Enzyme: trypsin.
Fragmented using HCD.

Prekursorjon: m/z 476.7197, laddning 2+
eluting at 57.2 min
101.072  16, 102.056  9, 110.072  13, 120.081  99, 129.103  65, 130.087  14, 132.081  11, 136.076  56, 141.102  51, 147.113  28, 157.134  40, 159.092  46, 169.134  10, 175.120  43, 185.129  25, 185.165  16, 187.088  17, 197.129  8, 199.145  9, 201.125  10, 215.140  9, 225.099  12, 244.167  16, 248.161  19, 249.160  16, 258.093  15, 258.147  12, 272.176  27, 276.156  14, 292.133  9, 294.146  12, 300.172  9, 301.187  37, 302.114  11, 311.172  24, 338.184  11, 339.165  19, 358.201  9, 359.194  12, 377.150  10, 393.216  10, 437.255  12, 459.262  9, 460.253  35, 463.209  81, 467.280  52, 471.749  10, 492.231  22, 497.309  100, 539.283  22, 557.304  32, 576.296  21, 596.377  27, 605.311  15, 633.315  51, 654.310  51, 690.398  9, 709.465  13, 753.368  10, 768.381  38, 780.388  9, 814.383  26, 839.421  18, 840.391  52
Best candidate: GDFGIGAC(cam)R, almost certain, 99%
Modifications: carbamidomethylation on C8
Molecular formula: C39H61N13O13S
Monoisotopic mass: 951.4233 Da
Mass error: +1.7 ppm
Matched intensity: 21%
Bonds covered: 5 of 8
Measured neutral mass: 951.425 Da
Annotation: 120.081 imm(F) | 175.120 y_1 | 292.133 a_3 | 302.114 b_3-H2O | 377.150 b_4 | 463.209 y_4 | 576.296 y_5 | 633.315 y_6 | 780.388 y_7
Probably mixed in: QNIVPVGPK (2+), giving 147.113 y_1 | 244.167 y_2 | 301.187 y_3 | 497.309 y_5 | 596.377 y_6 | 709.465 y_7